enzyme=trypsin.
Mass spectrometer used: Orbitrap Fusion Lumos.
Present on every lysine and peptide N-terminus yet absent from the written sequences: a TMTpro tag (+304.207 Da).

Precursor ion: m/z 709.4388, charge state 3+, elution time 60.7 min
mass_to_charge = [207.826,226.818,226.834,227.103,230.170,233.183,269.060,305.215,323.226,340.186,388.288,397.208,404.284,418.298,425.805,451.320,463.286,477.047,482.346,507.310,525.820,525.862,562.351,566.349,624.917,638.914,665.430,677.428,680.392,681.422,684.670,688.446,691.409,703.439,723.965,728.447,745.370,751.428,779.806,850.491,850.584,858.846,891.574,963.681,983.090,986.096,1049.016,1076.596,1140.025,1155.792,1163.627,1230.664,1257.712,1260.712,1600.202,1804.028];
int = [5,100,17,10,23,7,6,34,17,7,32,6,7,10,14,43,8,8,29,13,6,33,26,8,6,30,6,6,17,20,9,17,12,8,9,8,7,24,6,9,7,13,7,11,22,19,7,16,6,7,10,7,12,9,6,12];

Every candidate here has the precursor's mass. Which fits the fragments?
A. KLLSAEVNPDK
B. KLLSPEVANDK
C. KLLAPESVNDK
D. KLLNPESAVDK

B (KLLSPEVANDK). Matched fragment ions of the b and y series: 8 for A, 14 for B, 8 for C and 6 for D.

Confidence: near certain, 99%
Interpreted peaks: 451.32 y1; 566.35 y2; 680.39 y3; 751.43 y4; 850.49 y5; 1076.60 y7; 1163.63 y8; 425.81 b2^2+; 963.68 b3; 482.35 b3^2+; 525.86 b4^2+; 638.91 b6^2+; 688.45 b7^2+; 723.97 b8^2+; 703.44 precursor-H2O^3+; 397.21 int. PEVA; 305.22 cleaved tag